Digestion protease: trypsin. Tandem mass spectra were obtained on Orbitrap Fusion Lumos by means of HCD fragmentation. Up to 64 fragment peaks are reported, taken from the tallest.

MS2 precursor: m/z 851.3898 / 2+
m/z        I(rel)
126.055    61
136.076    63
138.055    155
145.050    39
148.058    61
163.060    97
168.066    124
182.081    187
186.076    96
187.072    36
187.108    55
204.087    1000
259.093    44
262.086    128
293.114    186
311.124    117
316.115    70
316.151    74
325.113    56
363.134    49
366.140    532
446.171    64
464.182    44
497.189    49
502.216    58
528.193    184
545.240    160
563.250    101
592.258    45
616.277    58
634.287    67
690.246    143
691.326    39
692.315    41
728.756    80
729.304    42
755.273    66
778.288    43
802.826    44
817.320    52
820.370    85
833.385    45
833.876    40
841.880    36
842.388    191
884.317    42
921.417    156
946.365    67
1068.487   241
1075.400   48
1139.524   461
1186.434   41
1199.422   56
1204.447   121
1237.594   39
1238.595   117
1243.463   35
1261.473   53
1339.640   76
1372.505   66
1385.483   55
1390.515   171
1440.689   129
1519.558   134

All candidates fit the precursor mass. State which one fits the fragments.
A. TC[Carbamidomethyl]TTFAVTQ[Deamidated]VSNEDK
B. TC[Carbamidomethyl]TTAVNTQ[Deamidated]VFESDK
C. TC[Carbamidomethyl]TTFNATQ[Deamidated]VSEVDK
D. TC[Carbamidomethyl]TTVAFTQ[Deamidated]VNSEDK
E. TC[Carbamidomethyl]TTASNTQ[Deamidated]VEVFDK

Candidate D: TC[Carbamidomethyl]TTVAFTQ[Deamidated]VNSEDK. The b and y ions that match come to 10 for A, 8 for B, 6 for C, 14 for D and 6 for E.

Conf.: strong
Marked peaks: 262.086: b2 | 363.134: b3 | 446.171: b4-H2O | 464.182: b4 | 545.240: b5-H2O | 563.250: b5 | 592.258: y5 | 616.277: b6-H2O | 634.287: b6 | 691.326: y6 | 820.370: y7 | 842.388: p-H2O 2+ | 921.417: y8 | 1068.487: y9 | 1139.524: y10 | 1238.595: y11 | 1339.640: y12 | 1440.689: y13